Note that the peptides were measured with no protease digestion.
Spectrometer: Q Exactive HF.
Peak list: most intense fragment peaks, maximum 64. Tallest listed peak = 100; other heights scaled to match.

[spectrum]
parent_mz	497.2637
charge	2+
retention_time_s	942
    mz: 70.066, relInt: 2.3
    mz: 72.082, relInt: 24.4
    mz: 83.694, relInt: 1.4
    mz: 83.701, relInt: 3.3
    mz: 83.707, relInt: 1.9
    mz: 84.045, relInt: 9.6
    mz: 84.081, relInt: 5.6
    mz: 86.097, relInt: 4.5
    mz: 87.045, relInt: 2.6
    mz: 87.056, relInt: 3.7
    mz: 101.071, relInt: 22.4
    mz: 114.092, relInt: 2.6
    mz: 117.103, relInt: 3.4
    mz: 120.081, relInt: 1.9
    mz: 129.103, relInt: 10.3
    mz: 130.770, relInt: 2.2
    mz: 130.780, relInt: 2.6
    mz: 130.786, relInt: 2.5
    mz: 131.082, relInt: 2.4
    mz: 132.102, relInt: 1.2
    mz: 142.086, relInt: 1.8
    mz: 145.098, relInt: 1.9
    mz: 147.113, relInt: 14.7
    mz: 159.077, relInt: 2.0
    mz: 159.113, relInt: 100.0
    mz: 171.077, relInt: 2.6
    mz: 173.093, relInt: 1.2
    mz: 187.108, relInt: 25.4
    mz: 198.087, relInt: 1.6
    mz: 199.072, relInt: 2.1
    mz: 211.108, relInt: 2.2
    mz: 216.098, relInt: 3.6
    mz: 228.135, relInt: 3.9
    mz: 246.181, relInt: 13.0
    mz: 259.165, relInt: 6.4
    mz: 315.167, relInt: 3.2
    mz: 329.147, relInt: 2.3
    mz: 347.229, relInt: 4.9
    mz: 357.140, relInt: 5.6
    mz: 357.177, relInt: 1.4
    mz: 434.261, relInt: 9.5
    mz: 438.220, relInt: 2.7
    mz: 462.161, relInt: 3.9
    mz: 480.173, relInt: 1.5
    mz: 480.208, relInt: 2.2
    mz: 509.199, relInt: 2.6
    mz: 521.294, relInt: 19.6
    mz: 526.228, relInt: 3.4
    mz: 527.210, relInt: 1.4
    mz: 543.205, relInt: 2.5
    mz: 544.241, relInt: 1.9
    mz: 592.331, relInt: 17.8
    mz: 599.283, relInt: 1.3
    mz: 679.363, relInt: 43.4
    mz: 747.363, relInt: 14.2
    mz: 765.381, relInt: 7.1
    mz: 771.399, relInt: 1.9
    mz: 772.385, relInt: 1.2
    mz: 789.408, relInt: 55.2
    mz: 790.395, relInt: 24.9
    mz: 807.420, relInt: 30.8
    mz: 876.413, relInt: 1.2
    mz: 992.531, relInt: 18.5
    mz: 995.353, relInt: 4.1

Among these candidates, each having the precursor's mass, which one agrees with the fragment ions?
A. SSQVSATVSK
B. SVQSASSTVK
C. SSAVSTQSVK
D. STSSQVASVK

Select B (SVQSASSTVK).

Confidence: very high, 99%
Interpreted peaks:
159.113 a2+
789.408 y8-H2O+
679.363 y7+
807.420 y8+
187.108 b2+
790.395 y8-NH3+
72.082 immonium V
101.071 immonium Q
521.294 y5+
592.331 y6+
147.113 y1+
246.181 y2+
129.103 y1-H2O+
84.045 immonium Q-NH3
434.261 y4+
84.081 immonium K-NH3
347.229 y3+
228.135 int VQ
216.098 int QS
315.167 b3+
131.082 int SA-CO
159.077 int SA
198.087 int QS-H2O